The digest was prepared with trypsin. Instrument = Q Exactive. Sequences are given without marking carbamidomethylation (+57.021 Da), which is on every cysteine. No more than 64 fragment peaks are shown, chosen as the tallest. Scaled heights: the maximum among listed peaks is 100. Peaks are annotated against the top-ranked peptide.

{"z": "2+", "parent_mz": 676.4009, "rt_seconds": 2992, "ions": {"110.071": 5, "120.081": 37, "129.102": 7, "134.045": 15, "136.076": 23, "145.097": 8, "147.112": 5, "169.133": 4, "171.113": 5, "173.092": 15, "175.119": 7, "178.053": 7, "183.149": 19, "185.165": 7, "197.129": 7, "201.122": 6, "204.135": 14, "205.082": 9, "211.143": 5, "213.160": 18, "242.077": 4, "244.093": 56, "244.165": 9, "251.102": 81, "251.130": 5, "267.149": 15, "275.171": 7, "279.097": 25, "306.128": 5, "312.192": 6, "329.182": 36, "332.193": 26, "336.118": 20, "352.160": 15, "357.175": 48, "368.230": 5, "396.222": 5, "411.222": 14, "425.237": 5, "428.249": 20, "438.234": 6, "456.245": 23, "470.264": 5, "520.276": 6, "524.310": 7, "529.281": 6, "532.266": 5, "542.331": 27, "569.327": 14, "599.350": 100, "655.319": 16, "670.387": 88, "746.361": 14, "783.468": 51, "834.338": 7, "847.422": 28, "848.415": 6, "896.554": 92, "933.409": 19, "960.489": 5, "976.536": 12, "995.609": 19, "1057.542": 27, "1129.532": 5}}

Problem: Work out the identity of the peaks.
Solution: 129.102 (y1-H2O), 147.112 (y1), 171.113 (int LG), 183.149 (int PL-CO), 185.165 (int LV-CO), 204.135 (y2), 211.143 (int PL), 213.160 (int LV), 244.093 (b3), 275.171 (y3), 329.182 (a4), 332.193 (y4), 357.175 (b4), 396.222 (int PLGAG), 428.249 (y5-NH3), 438.234 (b5-H2O), 456.245 (b5), 542.331 (y6), 569.327 (b6), 599.350 (y7), 670.387 (y8), 783.468 (y9), 896.554 (y10)

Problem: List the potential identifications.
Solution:
1. AGDLVLLAGPLGAGK | almost certain